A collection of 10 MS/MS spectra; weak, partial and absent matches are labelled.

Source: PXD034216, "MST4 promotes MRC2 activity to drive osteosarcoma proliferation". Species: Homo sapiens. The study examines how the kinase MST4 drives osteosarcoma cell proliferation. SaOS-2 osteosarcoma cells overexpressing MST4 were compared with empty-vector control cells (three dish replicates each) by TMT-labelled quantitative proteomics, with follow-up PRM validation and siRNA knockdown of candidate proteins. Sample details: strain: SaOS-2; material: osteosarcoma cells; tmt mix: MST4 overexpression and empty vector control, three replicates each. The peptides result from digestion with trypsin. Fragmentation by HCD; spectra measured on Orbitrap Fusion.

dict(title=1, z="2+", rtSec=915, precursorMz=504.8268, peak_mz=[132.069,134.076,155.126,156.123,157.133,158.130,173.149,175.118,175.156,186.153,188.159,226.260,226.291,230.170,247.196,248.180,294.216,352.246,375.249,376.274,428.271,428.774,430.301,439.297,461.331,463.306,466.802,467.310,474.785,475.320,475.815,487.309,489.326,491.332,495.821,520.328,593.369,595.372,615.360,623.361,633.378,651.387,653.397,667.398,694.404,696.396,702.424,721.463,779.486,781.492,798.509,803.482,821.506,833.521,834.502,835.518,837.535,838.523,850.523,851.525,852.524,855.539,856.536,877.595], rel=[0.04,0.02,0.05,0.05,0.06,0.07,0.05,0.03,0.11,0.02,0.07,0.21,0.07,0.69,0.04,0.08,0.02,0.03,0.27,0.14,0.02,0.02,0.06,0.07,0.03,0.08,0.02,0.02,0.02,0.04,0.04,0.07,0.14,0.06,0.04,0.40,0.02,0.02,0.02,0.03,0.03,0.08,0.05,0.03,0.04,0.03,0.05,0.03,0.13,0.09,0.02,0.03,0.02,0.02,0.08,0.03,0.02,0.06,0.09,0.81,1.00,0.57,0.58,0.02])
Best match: none found
Observed mass: 1007.639 Da

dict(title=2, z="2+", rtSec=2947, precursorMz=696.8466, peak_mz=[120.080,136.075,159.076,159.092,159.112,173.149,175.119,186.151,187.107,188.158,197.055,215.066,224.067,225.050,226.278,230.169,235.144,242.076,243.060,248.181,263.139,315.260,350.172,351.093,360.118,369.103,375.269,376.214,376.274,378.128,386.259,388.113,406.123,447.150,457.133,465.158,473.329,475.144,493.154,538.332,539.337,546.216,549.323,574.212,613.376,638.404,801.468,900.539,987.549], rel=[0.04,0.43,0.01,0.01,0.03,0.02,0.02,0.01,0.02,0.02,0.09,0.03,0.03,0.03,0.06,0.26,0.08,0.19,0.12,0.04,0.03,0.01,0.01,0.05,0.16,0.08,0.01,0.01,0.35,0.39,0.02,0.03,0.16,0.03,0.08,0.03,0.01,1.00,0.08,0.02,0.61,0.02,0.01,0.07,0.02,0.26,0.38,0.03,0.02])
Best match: none found
Observed mass: 1391.679 Da

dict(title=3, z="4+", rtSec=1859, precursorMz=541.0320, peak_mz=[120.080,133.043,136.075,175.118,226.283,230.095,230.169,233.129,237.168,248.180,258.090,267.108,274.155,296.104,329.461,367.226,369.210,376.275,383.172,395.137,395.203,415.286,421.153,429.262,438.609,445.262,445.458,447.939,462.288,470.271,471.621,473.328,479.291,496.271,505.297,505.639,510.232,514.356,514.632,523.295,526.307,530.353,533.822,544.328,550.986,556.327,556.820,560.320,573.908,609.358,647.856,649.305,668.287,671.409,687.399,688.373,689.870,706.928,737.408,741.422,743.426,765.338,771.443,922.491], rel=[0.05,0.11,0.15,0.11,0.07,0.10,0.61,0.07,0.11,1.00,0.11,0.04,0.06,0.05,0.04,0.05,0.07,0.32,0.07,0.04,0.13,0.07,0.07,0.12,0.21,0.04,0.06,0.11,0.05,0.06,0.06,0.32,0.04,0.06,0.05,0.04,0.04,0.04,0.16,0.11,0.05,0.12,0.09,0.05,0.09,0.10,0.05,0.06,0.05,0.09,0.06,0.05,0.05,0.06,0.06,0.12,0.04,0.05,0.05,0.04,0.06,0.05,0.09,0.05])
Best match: unidentified
Observed mass: 2160.099 Da

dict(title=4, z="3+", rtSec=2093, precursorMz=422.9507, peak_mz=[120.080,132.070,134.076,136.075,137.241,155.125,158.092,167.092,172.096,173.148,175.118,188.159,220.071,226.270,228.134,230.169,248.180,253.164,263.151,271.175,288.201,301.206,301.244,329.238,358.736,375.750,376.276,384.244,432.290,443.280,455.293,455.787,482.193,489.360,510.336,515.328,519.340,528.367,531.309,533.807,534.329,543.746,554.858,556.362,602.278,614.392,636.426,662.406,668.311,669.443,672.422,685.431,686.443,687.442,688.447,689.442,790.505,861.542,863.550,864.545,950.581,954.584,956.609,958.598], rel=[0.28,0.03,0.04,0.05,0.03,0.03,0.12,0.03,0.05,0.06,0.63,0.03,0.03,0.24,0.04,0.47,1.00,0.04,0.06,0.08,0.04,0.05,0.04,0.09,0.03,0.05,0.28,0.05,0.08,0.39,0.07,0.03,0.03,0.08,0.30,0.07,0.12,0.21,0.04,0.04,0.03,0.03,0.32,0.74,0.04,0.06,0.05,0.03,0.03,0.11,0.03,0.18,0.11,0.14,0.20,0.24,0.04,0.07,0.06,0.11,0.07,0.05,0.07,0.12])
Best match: not identified
Observed mass: 1265.830 Da

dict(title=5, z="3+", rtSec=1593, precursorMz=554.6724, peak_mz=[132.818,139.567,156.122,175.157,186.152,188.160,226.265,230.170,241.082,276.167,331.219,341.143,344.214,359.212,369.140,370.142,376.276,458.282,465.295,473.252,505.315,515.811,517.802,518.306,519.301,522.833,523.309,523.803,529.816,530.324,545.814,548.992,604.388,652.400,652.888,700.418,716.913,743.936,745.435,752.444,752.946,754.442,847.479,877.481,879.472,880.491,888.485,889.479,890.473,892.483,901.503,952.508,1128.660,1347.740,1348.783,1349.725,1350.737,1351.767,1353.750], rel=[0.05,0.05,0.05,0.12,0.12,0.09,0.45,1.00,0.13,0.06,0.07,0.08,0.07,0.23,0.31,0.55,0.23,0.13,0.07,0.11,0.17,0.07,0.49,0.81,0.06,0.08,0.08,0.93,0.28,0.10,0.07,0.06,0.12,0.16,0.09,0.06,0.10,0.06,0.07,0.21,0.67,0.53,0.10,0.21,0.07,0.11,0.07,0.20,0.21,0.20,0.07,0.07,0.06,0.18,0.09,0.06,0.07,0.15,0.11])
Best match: (tmt)-EVK(tmt)NEVEK(tmt) (confidence 0.90)
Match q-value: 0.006
Observed mass: 1660.995 Da
Order not shown by the fragments: none
Marked peaks: 230.170 (intact tag) | 331.219 (a(1)) | 359.212 (b(1)) | 376.276 (y(1)) | 458.282 (b(2)) | 465.295 (b(4)++) | 505.315 (y(2)) | 529.816 (b(5)++) | 548.992 (prec-NH3+++) | 604.388 (y(3)) | 652.400 (y(7)++) | 847.479 (y(5))

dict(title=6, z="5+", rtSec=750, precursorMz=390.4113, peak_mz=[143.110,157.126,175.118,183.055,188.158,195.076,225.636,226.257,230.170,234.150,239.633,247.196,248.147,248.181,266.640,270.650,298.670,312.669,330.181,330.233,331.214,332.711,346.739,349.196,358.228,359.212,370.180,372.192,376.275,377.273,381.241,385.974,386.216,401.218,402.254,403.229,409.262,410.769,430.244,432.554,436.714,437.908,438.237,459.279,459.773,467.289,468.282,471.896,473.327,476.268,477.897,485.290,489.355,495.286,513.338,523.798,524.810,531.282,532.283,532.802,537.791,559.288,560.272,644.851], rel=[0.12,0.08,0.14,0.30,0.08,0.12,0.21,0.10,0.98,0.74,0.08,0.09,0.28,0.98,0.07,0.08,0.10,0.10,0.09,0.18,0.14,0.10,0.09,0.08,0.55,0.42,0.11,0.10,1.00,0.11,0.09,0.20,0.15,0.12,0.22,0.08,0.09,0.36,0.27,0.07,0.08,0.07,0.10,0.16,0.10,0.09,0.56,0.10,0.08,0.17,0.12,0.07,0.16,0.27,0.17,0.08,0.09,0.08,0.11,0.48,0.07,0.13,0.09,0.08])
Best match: unidentified
Observed mass: 1947.020 Da

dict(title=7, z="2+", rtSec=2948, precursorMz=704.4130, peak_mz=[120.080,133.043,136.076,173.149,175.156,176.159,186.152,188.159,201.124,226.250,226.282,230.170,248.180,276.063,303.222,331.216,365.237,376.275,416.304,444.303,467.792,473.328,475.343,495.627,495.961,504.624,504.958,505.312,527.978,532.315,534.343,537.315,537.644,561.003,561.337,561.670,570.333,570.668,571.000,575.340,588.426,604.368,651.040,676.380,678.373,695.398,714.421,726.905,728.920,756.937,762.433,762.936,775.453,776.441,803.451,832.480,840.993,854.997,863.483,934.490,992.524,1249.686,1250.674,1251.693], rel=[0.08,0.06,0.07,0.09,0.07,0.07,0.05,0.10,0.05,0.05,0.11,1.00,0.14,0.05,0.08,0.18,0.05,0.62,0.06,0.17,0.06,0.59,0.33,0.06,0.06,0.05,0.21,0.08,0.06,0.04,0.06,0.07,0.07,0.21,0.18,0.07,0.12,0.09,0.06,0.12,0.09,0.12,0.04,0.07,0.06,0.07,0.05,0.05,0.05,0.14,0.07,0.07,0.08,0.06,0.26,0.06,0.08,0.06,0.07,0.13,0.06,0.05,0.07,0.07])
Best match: not identified
Observed mass: 1406.811 Da

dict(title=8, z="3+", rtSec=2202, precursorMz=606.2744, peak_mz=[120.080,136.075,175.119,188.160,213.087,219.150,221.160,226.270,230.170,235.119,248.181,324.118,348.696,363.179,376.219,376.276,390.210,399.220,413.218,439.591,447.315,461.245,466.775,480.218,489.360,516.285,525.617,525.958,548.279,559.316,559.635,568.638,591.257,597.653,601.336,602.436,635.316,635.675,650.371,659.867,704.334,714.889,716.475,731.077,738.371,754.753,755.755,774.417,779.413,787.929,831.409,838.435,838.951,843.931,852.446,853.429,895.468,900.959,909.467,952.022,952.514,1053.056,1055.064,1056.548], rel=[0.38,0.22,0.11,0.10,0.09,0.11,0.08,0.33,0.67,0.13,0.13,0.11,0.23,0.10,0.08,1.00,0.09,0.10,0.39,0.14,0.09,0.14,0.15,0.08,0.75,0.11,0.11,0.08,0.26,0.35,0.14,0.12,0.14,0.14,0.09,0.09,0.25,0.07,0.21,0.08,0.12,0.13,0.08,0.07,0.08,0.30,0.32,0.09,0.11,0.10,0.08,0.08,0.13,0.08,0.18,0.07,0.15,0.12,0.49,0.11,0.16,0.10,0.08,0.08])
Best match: (ac)-ADPHQLFDDTSSAQSR (confidence 0.85)
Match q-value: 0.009
Observed mass: 1815.801 Da
Order not shown by the fragments: A1-Q5, F7-T10, Q14-S15
Marked peaks: 120.080 (F immonium) | 175.119 (y(1)) | 390.210 (y(3)) | 461.245 (y(4)) | 548.279 (y(5)) | 591.257 (b(5)) | 635.316 (y(6)) | 704.334 (b(6))

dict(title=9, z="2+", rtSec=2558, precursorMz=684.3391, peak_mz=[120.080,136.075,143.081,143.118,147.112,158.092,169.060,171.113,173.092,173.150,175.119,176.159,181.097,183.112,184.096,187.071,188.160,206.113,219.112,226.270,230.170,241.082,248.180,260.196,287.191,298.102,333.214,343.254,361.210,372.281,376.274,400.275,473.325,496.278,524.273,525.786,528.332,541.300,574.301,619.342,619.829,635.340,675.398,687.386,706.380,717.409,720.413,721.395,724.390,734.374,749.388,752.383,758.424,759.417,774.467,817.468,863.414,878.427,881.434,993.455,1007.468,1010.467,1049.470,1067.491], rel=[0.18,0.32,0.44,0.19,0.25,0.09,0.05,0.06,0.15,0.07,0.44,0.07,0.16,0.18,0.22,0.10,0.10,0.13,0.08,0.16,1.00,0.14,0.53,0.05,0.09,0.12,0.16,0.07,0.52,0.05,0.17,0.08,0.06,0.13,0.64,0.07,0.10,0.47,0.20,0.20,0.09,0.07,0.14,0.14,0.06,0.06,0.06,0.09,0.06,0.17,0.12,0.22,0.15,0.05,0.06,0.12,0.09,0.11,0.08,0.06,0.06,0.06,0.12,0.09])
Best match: unassigned
Observed mass: 1366.664 Da

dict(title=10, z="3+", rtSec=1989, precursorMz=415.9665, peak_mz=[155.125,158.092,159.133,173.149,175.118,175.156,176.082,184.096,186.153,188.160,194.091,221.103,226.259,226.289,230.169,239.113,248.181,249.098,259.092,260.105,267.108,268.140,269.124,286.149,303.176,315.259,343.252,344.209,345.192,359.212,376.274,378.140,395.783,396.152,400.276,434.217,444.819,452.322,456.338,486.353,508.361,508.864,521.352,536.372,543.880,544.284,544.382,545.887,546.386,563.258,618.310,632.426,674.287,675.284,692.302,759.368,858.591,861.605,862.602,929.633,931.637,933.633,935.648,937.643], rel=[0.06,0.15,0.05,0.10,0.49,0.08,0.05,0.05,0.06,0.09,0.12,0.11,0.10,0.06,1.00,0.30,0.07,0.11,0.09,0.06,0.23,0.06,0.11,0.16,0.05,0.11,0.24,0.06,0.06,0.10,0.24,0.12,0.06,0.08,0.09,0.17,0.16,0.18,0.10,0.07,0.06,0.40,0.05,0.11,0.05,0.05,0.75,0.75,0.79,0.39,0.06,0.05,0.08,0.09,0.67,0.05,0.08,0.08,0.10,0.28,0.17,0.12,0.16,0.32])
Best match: no confident match
Observed mass: 1244.878 Da